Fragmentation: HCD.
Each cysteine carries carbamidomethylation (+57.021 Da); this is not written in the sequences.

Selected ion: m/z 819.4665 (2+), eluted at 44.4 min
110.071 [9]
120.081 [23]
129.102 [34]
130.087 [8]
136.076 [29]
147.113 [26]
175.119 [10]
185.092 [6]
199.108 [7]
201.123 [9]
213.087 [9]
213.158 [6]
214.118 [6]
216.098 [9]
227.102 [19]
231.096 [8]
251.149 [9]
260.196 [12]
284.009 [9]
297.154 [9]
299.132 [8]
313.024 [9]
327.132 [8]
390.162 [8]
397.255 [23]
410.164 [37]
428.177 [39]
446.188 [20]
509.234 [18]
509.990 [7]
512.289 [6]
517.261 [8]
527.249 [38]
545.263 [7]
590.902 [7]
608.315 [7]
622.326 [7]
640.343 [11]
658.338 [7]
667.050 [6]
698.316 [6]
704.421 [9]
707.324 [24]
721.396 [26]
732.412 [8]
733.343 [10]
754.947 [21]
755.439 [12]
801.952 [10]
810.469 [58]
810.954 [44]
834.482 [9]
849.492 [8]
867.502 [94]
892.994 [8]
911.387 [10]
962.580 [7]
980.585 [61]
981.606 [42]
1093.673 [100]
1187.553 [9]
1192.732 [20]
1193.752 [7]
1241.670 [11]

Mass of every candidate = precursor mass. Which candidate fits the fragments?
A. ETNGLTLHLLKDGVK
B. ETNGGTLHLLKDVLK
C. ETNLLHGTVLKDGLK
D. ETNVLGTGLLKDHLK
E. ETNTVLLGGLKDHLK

E fits best. Number of matched b and y ions: 4 for A, 6 for B, 5 for C, 8 for D and 15 for E.

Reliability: high
Ion assignments:
immonium H: 110.071
y(1)-H2O: 129.102
y(1)-NH3: 130.087
y(1): 147.113
int(TV): 201.123
b(2)-H2O: 213.087
int(VL): 213.158
int(TN): 216.098
b(2): 231.096
int(HL): 251.149
y(2): 260.196
b(3)-H2O: 327.132
y(3): 397.255
b(4)-H2O: 428.177
b(4): 446.188
y(4): 512.289
a(5): 517.261
b(5)-H2O: 527.249
b(5): 545.263
b(6): 658.338
y(13)²⁺: 704.421
y(14)²⁺: 754.947
precursor-NH3²⁺: 810.954
y(8)-H2O: 849.492
y(8): 867.502
y(9)-H2O: 962.580
y(9): 980.585
y(10): 1093.673
y(11): 1192.732
b(12): 1241.670